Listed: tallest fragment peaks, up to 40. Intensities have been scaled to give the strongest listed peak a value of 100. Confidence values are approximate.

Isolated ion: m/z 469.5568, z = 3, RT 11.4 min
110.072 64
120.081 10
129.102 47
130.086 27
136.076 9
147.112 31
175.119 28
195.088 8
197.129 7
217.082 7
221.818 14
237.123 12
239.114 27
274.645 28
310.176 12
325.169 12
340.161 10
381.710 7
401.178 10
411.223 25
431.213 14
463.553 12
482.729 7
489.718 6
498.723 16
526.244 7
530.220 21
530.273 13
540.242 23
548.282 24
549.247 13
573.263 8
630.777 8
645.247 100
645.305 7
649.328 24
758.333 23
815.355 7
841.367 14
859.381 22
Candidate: DEREDITHTYK (near certain, 99%)
Mods: none
Chemical formula: C59H91N17O23
Matched intensity: 85%
Bond coverage: 9 of 10
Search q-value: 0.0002
Protein match: Protein-glutamine gamma-glutamyltransferase 2 (TGM2, P21980)
Location: 434-444
Protein's organism: Homo sapiens
Precursor neutral mass: 1405.649 Da
Stretches of unproven order: E2-R3
Peaks accounted for:
147.11 y(1)
310.18 y(2)
411.22 y(3)
548.28 y(4)
274.65 y(4) 2+
649.33 y(5)
325.17 y(5) 2+
381.71 y(6) 2+
431.21 y(10) 3+
401.18 b(3)
530.22 b(4)
645.25 b(5)
758.33 b(6)
859.38 b(7)
498.72 b(8) 2+
549.25 b(9) 2+
630.78 b(10) 2+
129.10 y(1)-H2O
130.09 y(1)-NH3
530.27 y(4)-H2O
841.37 b(7)-H2O
489.72 b(8)-H2O 2+
540.24 b(9)-H2O 2+
217.08 a(2)
463.55 precursor-H2O 3+
239.11 internal TH
340.16 internal THT
110.07 immonium H
136.08 immonium Y

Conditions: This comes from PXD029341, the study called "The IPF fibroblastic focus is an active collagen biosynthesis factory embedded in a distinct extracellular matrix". Species sampled: Homo sapiens. Laser capture microdissected tissue, trypsin digestion, peptides eluted in 30% acetonitrile and desalted; UltiMate 3000 RSLC coupled to Q Exactive HF, label-free. Experimental condition: material: lung tissue, laser capture microdissected; clinical group: idiopathic pulmonary fibrosis. Proteins were proteolysed with trypsin. Run on Q Exactive HF, fragmented with HCD.